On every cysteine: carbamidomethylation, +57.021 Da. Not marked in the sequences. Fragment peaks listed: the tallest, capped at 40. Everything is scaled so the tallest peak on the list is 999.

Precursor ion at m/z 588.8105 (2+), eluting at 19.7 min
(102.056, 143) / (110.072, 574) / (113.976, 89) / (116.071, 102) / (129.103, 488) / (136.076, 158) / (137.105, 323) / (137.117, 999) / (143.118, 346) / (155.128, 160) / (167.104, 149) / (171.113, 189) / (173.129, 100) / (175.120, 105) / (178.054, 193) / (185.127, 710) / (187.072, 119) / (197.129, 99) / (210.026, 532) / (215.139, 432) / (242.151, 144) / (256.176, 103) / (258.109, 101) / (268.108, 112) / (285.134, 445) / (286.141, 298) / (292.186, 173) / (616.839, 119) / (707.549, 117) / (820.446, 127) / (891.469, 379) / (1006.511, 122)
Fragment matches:
155.128,y(1)
292.186,y(2)
820.446,y(7)
891.469,y(8)
1006.511,y(9)
171.113,b(2)
286.141,b(3)
137.117,y(1)-H2O
143.118,a(2)
258.109,ADA internal
102.056,imm E
110.072,imm H
Proposed sequence: VADAATEVQHK[Label:13C(6)15N(2)]
Assignment confidence: 0.99
Share of listed intensity explained: 44%
Backbone bonds with an ion: 5 of 10
Protein match: Centrosomal protein of 170 kDa (CEP170, Q5SW79)
Order not shown by the fragments: V1-A2, A5-Q9

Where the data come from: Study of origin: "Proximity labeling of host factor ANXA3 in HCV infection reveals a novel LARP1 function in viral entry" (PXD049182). Recorded for this sample: organism: Homo sapiens; hepatitis C virus; strain: Huh7.5; material: cell lysate streptavidin pull-down; extract: biotinylated proteins, streptavidin enrichment, in-gel trypsin digest. Proteins were subjected to digestion with trypsin. Note that the data were acquired on Q Exactive with HCD fragmentation.